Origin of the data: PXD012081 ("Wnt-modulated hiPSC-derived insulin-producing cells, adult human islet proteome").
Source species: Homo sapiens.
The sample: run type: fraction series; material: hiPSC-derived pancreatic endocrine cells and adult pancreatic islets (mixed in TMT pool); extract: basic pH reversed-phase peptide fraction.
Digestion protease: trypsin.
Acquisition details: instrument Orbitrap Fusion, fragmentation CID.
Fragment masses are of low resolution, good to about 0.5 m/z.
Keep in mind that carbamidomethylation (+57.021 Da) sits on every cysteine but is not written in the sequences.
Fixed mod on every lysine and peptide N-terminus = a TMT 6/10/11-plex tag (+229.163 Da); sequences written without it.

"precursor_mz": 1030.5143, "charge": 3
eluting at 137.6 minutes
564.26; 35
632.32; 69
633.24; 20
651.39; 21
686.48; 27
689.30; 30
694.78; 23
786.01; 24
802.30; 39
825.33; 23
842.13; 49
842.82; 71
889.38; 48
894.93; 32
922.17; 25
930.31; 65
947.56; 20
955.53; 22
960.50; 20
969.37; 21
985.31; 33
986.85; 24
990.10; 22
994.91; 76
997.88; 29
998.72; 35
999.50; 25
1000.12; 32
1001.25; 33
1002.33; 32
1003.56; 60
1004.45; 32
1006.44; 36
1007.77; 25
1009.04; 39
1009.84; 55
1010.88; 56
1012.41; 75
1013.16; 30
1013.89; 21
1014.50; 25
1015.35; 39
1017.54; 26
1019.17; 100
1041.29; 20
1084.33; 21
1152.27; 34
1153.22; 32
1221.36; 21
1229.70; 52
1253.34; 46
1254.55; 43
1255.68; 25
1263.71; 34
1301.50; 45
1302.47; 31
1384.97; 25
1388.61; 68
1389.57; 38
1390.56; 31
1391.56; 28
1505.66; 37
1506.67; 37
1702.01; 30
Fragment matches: y4 at 564.26, b4 at 632.32, b4 13C at 633.24, b11²⁺ at 686.48, b5 at 689.30, b6 at 802.30, y7 at 922.17, b7 at 930.31, b16-H2O²⁺ at 960.50, b16²⁺ at 969.37, b18²⁺ at 1084.33, y9 at 1152.27, y21²⁺ at 1229.70, y10 at 1253.34, b21²⁺ at 1263.71, b23²⁺ at 1384.97, y12 at 1505.66, y12 13C at 1506.67
Sequence: STVDGLQVTQLNVDHTTENEDELFR
Conf.: 0.90
PTMs: only the fixed ones
Molecular formula: C128[13C]4H210N35[15N]O49
Theoretical neutral mass: 3088.5152 Da
Precursor mass error: +1.9 ppm
Intensity explained: 27%
Backbone bonds with an ion: 11 of 24
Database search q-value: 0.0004
Neutral mass: 3088.521 Da